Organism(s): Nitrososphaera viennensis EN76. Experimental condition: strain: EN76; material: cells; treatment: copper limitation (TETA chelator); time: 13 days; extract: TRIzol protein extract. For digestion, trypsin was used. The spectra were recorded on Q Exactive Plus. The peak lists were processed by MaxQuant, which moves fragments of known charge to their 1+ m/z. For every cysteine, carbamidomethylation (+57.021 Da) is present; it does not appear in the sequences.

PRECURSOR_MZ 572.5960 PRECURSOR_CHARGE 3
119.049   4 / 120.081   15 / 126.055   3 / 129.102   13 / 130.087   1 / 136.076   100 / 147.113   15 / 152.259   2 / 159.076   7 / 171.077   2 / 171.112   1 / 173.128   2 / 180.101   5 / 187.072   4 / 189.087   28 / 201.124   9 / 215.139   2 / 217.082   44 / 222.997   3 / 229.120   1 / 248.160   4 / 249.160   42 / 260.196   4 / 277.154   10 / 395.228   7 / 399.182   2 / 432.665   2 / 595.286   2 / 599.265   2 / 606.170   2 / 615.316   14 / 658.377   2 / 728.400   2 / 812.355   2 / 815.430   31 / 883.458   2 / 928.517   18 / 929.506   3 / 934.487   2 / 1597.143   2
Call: YLDAGDM(ox)FENHFLK, probability 0.90
PTMs: oxidation on M7; Molecular formula: C78H110N18O24S; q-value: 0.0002; Protein: A-type ATP synthase subunit B (atpB, A0A060HSU8); Protein's organism: Nitrososphaera viennensis; Observed mass: 1714.766 Da
Ions assigned: 120.081 (imm. F); 129.102 (y(1)-H2O); 130.087 (y(1)-NH3); 136.076 (imm. Y); 147.113 (y(1)); 159.076 (internal DA-CO); 187.072 (internal DA); 201.124 (internal LD-CO); 229.120 (internal LD); 249.160 (a(2)); 260.196 (y(2)); 277.154 (b(2)); 934.487 (y(7))